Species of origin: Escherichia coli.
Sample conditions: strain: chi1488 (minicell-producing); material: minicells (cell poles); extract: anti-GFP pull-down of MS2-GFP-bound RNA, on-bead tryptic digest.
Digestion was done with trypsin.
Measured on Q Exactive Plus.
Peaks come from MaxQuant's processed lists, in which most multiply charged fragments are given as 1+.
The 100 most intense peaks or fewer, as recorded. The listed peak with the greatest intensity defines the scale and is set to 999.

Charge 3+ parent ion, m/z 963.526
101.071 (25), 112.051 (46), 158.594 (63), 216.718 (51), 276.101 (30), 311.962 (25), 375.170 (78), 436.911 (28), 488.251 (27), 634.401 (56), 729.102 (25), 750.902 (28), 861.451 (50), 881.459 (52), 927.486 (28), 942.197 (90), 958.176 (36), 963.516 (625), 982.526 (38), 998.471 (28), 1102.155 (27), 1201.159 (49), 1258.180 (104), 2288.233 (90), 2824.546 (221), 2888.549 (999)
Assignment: M(ox)QVILLDKVANLGSLGDQVNVKAGYAR
Probability correct: 60%
Interpreted peaks:
imm. Q: 101.071
b2+: 276.101
b3+: 375.170
b4+: 488.251
y8-NH3+: 861.451
y17++: 881.459
prec-CH4SO+++: 942.197
y23++: 1201.159
y22+: 2288.233
prec+: 2888.549